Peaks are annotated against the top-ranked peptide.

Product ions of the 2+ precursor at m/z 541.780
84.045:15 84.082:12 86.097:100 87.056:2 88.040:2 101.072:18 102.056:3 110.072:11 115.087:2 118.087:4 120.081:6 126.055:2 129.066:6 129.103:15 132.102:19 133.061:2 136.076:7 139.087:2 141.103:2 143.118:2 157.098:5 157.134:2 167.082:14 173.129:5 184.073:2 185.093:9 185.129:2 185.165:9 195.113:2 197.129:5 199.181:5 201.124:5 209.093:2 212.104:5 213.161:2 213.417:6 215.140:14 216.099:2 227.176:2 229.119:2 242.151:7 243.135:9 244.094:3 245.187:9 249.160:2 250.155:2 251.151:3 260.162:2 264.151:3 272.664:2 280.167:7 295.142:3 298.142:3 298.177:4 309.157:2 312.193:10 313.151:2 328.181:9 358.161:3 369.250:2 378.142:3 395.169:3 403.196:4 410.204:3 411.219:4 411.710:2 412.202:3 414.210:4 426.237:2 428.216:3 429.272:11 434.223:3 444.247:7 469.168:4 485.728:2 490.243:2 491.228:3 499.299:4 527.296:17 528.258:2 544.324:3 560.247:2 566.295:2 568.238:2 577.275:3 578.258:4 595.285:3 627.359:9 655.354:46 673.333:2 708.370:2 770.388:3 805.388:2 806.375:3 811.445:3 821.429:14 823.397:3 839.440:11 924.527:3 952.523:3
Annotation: 132.102 = y1 +L | 260.162 = y2 +Q | 395.169 = b3 +QEH | 595.285 = b5 +LS | 708.370 = b6 +L | 823.397 = b7 +D | 412.202 = b7(2+) | 242.151 = y2-H2O | 243.135 = y2-NH3 | 358.161 = y3-NH3 | 378.142 = b3-NH3 | 490.243 = b4-H2O | 491.228 = b4-NH3 | 577.275 = b5-H2O | 578.258 = b5-NH3 | 805.388 = b7-H2O | 806.375 = b7-NH3 | 403.196 = b7-H2O(2+) | 101.072 = a1 | 84.045 = imm(E-H2O) | 86.097 = imm(L/I) | 88.040 = imm(D) | 102.056 = imm(E) | 110.072 = imm(H)
First choice: QEHLSLDQL
Confidence in the match: 99%
Formula: C46H75N13O17
Backbone bonds with an ion: 5 of 8
Protein match: Autophagy-related protein 2 homolog A (ATG2A, Q2TAZ0)
Location: 30-38
Probably co-isolated: REAGIQPSLL (2+, m/z 542.31): 245.187 = y2 | 414.210 = b4 | 429.272 = y4 | 527.296 = b5 | 655.354 = b6 | 839.440 = b8 | 952.523 = b9

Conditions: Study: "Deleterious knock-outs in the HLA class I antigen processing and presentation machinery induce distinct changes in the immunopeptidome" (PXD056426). The analysed material came from Homo sapiens. Keep in mind that nobody digested this sample with a protease before measuring it. Mass spectrometer Q Exactive HF, fragmentation HCD.